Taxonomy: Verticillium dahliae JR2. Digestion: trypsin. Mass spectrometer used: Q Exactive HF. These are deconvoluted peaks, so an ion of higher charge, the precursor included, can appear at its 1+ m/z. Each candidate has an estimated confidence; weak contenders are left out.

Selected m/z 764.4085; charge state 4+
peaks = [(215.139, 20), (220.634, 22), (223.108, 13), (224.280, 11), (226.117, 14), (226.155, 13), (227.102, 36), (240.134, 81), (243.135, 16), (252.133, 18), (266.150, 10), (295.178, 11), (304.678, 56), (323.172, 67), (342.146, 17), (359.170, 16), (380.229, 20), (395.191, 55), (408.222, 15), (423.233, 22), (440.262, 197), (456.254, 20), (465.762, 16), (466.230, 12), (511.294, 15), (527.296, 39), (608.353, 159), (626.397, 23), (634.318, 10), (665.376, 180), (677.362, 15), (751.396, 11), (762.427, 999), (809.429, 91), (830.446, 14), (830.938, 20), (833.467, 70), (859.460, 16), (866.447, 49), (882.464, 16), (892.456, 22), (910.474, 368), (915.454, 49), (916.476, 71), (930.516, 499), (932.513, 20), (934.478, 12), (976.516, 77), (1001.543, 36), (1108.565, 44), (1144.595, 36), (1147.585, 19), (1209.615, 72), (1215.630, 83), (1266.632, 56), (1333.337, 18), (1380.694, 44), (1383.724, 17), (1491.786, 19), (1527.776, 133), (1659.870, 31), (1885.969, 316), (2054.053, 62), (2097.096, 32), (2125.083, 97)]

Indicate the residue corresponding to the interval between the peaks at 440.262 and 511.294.
Observed 71.032, residue mass 71.037, matched to alanine (A).

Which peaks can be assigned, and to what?
440.262 = y4, 220.634 = y4++, 511.294 = y5, 608.353 = y6, 304.678 = y6++, 665.376 = y7, 762.427 = y8, 833.467 = y9, 930.516 = y10, 465.762 = y10++, 1001.543 = y11, 456.254 = b4, 527.296 = b5, 809.429 = b8, 910.474 = b9, 1108.565 = b11, 1209.615 = b12, 1266.632 = b13, 1491.786 = b15, 1659.870 = b17, 830.446 = b17++, 1885.969 = b19, 2054.053 = b21, 2125.083 = b22, 423.233 = y4-NH3, 892.456 = b9-H2O, 934.478 = b19-H2O++, 1215.630 = b26-NH3++, 2097.096 = a22, 226.117 = internal-APG, 226.155 = internal-PK, 227.102 = internal-PE, 240.134 = internal-PAA, 252.133 = internal-PGP, 266.150 = internal-PAP, 323.172 = internal-PAPG, 380.229 = internal-GPKP, 395.191 = internal-PAPE, 408.222 = internal-PAAPA, 466.230 = internal-PEPAA

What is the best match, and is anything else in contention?
IADRAPNATPTTGPKPAPEPAAPAPGPAPPAR (prob. 0.99)

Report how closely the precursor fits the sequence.
m/z calculated: 764.4084. Resulting error: +0.1 ppm.

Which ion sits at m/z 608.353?
At m/z 608.353 the ion is y6, which denotes the last 6 residues (PAPPAR), charge 1+.

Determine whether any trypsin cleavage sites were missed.
Count: 1. Location: after R4.

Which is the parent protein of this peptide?
Pyruvate dehydrogenase complex protein X component (VDGE_06414, A0A444RM54), residues 244 to 275.